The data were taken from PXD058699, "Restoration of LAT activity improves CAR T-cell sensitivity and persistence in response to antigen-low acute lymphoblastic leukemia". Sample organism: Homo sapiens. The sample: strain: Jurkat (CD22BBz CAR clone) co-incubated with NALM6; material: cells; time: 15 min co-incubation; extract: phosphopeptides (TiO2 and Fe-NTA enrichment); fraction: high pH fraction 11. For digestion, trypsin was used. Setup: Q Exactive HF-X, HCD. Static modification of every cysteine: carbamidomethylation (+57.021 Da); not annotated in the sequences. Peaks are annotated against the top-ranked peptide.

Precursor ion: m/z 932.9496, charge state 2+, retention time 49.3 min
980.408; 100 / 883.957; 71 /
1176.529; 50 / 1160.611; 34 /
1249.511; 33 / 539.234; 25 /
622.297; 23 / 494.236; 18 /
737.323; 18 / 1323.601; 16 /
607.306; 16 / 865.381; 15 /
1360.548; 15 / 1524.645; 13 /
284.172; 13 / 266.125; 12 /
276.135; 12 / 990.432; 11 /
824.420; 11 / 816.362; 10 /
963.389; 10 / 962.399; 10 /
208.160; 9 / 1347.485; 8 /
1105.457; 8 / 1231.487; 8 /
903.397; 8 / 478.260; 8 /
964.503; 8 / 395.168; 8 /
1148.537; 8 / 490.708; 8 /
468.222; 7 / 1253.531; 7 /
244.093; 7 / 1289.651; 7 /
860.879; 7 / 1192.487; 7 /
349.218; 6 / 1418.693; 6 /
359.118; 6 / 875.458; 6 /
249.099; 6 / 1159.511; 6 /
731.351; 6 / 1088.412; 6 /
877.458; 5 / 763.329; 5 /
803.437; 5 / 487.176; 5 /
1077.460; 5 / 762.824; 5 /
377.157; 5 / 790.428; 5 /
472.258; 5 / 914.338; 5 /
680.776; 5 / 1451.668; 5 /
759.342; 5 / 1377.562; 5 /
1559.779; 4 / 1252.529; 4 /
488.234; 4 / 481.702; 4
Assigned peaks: y2 = 208.160; y8 = 790.428; y9 = 877.458; y10 = 964.503; y12 = 1160.611; y13 = 1289.651; y14 = 1418.693; b3-H3PO4 = 349.218; b4-H3PO4 = 478.260; b5-H3PO4 = 607.306; b7-H3PO4 = 803.437; b15-H3PO4 = 1559.779; p-H3PO4++ = 883.957
Match: FS(ph)K(+4)EEPVSSGPEEAVGK(+4), 90%
Chemical formula: C77H114[2H]8N19O32P; Calculated mass: 1863.8743 Da; Explained intensity: 23%; Bonds covered: 7 of 16; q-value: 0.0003; Protein match: Nucleolar protein 56 (NOP56, O00567); Location: 562-578; Protein's organism: Homo sapiens; Precursor neutral mass: 1863.885 Da